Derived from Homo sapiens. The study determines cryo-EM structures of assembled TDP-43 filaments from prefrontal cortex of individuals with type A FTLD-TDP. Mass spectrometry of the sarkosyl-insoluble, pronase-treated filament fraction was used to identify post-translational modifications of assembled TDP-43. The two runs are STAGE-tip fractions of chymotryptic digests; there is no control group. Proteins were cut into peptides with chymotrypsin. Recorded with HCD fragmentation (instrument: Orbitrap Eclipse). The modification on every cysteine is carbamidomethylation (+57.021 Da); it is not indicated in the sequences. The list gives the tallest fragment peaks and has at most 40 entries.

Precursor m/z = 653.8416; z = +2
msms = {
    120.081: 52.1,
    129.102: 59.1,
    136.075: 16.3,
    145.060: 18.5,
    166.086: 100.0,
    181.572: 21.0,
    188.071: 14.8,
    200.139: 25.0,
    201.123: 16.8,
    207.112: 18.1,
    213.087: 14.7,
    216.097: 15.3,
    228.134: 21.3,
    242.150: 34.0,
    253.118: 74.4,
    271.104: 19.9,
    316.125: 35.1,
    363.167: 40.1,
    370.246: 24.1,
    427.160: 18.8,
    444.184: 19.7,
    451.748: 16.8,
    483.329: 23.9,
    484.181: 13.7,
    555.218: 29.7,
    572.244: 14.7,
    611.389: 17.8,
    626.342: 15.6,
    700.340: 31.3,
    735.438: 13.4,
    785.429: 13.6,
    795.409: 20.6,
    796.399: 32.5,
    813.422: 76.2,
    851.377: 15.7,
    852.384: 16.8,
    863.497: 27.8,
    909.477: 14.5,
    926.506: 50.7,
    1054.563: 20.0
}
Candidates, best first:
* SGGNQGAKIIQSF (confident, 99%)
Molecular formula: C56H91N17O19; Precursor mass error: +0.7 ppm; Bonds covered: 9 of 12; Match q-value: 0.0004; Source protein: Diacylglycerol kinase zeta (DGKZ, Q13574); Protein positions: 304-316; Protein's organism: Homo sapiens; Observed mass: 1305.669 Da
Peak assignments: 166.086 is y1 | 813.422 is b9 | 253.118 is y2 | 120.081 is imm. F | 926.506 is b10 | 363.167 is y3-H2O | 316.125 is b4 | 242.150 is internal-IQ | 796.399 is b9-NH3 | 700.340 is b8 | 555.218 is b7-NH3 | 863.497 is y8 | 200.139 is internal-AK | 370.246 is internal-GAKI | 483.329 is internal-KIIQ | 795.409 is b9-H2O | 1054.563 is b11 | 444.184 is b5 | 427.160 is b5-NH3 | 145.060 is b2 | 216.097 is internal-QS | 572.244 is b7 | 909.477 is b10-NH3 | 484.181 is b6-NH3 | 785.429 is a9 | 735.438 is y6